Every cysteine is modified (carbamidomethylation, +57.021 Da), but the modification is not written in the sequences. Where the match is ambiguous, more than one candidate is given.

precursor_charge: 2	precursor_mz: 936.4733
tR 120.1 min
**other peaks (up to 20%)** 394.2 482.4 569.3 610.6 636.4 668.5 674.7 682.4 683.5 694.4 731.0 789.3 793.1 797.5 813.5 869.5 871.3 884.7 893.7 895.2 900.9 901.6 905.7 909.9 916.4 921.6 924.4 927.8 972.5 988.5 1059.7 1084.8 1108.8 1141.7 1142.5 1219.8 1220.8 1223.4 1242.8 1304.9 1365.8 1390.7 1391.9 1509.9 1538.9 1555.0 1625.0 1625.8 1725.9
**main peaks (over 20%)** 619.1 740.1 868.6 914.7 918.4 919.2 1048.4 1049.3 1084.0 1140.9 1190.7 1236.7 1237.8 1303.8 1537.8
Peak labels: 482.4 -> y4, 569.3 -> y5 +S, 682.4 -> y6 +L, 813.5 -> y7 +M, 1236.7 -> y11, 619.1 -> y11++, 1365.8 -> y12 +E, 740.1 -> y13++ +I, 797.5 -> y14++ +D, 394.2 -> b3 +MFD, 636.4 -> b5 +IE, 988.5 -> b8 +PRV, 1059.7 -> b9 +A, 1190.7 -> b10 +M, 1303.8 -> b11 +L, 1390.7 -> b12 +S, 1537.8 -> b13 +F, 1625.0 -> b14 +S, 1725.9 -> b15 +T, 731.0 -> y13-H2O++, 871.3 -> y15++ or b7-H2O, 927.8 -> prec-H2O++, 1237.8 -> y11 isotope, 1304.9 -> b11 isotope, 1391.9 -> b12 isotope, 1538.9 -> b13 isotope, 1625.8 -> b14 isotope
Assignment: MFDIEPRVAMLSFSTK 0.99
Share of listed intensity explained: 49% | Cleavages seen: 12 of 15 | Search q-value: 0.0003 | Observed mass: 1870.932 Da

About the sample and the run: Source species: Bacillus subtilis subsp. subtilis str. 168. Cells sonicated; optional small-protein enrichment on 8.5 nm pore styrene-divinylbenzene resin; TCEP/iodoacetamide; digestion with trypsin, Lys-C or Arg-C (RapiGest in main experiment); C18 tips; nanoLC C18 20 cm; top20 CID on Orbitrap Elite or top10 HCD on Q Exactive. Sample details: strain: 168 trp+; material: cells; extract: Lys-C digest; method: LTQ Orbitrap Elite, CID. The digestion used trypsin. Which fragmentation method? CID. Fragment masses are of low resolution, good to about 0.5 m/z.